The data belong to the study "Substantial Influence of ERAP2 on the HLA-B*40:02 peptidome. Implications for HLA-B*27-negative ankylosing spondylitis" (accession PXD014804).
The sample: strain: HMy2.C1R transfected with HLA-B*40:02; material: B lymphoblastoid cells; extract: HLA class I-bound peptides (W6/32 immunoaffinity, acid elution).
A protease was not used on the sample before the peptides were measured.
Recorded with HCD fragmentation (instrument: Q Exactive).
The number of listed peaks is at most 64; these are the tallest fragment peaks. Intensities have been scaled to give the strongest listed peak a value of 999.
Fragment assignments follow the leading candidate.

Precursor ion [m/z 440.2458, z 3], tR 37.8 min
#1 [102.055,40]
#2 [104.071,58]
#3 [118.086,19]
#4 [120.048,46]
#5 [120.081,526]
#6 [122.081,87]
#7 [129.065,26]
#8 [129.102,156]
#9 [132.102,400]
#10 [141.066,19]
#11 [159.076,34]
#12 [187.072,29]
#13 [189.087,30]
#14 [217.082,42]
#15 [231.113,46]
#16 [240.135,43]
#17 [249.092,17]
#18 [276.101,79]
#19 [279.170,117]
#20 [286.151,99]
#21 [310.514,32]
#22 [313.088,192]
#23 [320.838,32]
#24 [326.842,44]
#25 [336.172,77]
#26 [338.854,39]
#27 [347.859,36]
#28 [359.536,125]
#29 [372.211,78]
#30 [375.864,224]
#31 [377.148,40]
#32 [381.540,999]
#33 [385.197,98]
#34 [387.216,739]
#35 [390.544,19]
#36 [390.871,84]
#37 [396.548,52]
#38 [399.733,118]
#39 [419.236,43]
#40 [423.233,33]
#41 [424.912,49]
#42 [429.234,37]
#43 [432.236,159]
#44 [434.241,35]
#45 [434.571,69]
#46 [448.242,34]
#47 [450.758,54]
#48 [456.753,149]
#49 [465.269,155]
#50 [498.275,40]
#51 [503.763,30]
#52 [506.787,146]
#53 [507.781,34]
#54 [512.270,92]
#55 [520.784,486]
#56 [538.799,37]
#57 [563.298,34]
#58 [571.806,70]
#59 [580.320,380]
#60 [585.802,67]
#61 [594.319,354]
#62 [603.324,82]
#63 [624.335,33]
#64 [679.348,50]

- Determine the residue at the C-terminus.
  L/I, that is, leucine or isoleucine.

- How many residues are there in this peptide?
  10 amino acid residues.

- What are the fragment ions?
  y1+: 132.102
y2+: 279.170
b2+: 286.151
b6++: 399.733
b7++: 456.753
b8++: 520.784
b9++: 594.319
b7-NH3++: 448.242
b8-NH3++: 512.270
b9-NH3++: 585.802
precursor-H2O+++: 434.241
precursor-NH3+++: 434.571
Imm-E: 102.055
Imm-F: 120.081

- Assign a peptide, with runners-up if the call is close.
  REIRKDNQFL - 0.99

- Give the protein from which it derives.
  Nucleolar protein 14 (NOP14, P78316), residues 805 to 814.

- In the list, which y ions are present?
  y1 and y2.

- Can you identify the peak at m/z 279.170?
  What appears at m/z 279.170 is y2+, namely the last 2 residues (FL), charge 1+.

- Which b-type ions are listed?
  b2, b6, b7, b8 and b9.